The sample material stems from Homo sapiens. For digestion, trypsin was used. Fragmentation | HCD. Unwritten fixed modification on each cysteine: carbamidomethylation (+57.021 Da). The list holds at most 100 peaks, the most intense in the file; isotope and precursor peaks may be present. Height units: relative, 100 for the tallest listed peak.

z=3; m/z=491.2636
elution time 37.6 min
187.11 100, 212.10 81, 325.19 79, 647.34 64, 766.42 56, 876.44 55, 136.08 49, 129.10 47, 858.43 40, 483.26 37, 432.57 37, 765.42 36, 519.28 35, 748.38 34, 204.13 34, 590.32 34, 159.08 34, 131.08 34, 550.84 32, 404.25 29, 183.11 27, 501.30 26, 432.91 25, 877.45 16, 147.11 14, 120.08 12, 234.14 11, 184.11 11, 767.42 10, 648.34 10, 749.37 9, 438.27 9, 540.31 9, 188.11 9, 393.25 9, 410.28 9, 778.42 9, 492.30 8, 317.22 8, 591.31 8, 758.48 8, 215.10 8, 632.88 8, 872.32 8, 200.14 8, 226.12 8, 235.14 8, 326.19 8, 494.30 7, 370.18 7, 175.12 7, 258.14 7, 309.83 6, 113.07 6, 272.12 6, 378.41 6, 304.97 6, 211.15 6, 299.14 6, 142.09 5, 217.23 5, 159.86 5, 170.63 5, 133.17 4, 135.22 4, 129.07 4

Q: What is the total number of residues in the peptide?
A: Residues: 16.

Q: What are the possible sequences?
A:
  ASPNLIGATGAN(+0.98)SLGK 0.99

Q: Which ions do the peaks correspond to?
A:
  129.07 GA internal
  129.10 y1-18
  131.08 a2
  147.11 y1
  159.08 b2
  184.11 PN-28 internal
  187.11 y2-17
  188.11 y2-17 13C
  204.13 y2
  212.10 PN internal
  258.14 SLG internal
  299.14 SPN internal
  317.22 y3
  325.19 PNL internal
  326.19 PNL internal 13C
  370.18 b4
  404.25 y4
  438.27 PNLI internal
  483.26 b5
  519.28 y5
  590.32 y6
  647.34 y7
  648.34 y7 13C
  748.38 y8
  858.43 y10-18
  876.44 y10

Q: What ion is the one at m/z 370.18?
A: m/z 370.18 is assigned as b4, that is, the first 4 residues (ASPN), charge 1+.

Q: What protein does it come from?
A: Myocyte-specific enhancer factor 2A (MEF2A, Q02078), residues 234 to 249.